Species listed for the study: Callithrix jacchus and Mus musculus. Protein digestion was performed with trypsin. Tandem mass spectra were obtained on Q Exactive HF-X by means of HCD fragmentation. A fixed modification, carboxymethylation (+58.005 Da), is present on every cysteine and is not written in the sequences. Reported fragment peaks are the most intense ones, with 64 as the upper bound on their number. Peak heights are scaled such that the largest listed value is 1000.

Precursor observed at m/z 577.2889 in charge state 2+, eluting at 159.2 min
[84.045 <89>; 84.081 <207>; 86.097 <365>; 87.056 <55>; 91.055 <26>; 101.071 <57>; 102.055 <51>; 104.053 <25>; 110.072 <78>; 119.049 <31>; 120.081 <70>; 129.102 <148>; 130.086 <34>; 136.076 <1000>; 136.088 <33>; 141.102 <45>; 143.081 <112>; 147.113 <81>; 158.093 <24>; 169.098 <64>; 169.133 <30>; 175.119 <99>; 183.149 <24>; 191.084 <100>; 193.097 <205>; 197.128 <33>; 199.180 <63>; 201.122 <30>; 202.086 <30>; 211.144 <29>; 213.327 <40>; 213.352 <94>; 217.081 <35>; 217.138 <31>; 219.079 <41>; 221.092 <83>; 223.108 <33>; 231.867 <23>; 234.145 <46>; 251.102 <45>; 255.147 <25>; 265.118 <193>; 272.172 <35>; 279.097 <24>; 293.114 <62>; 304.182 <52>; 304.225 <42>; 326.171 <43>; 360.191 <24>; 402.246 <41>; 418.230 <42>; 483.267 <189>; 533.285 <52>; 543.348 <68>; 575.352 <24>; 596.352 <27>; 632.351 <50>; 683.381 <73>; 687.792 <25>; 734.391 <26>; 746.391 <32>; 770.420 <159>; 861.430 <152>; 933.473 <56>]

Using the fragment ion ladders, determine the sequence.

From precursor m/z 577.2889 and charge 2+, the neutral mass comes to 1152.563 Da.

From the C-terminus, the y series, with water plus one proton (19.018) as its origin:
y1 175.119: +156.101 = R
y2 272.172: +97.053 = P
y4 483.267: +211.095 = a gap that could be N + P
y5 596.352: +113.085 = L/I
y6 683.381: +87.029 = S
y7 770.420: +87.039 = S
y8 933.473: +163.053 = Y
Going from the last y ion to the whole peptide (MH+): 220.10 = a gap that could be G + Y

Partial sequence: [220.10 Da]YSSL[211.095 Da]PR. L = Leu or Ile.

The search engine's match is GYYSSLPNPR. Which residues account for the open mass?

- GY: calculated 220.085, observed 220.10
- PN: calculated 211.096, observed 211.095
The peptide's calculated mass is 1152.556 Da.

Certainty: almost certain, 99%
Peak annotations:
86.097: imm L/I
87.056: imm N
136.076: imm Y
158.093: y(1)-NH3
175.119: y(1)
183.149: internal-LP-CO
193.097: a(2)
201.122: internal-SL
211.144: internal-LP
221.092: b(2)
223.108: internal-YS-CO
251.102: internal-YS
255.147: y(2)-NH3
272.172: y(2)
483.267: y(4)
596.352: y(5)
683.381: y(6)
770.420: y(7)
933.473: y(8)